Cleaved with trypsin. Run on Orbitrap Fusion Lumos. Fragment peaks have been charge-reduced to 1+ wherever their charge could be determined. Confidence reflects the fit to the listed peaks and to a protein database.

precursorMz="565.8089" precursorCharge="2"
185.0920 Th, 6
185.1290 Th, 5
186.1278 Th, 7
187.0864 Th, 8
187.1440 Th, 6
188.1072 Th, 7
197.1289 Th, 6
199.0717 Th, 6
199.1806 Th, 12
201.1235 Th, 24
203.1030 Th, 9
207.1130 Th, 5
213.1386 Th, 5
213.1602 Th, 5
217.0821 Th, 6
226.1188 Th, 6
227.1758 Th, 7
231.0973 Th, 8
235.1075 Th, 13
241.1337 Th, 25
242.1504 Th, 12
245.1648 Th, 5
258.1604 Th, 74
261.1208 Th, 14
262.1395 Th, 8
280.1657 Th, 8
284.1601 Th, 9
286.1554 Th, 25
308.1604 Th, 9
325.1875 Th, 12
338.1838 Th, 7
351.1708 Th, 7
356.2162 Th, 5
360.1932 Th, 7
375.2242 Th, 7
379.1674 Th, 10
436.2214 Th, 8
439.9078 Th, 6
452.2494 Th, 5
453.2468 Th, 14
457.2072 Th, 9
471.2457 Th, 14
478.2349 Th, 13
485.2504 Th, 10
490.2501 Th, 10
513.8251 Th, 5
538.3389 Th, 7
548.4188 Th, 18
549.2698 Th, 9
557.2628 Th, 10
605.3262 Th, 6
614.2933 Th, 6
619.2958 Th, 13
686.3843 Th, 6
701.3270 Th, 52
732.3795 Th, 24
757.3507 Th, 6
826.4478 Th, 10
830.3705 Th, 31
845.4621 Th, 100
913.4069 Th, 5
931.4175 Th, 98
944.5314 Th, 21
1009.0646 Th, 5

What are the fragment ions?
262.1395,y2 +DK
375.2242,y3 +I
490.2501,y4 +D
619.2958,y5 +E
732.3795,y6 +I
845.4621,y7 +L
944.5314,y8 +V
286.1554,b2 +WV
258.1604,a2
356.2162,internal LIE
471.2457,internal LIED

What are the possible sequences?
WVLIEDIDK
Confidence: firm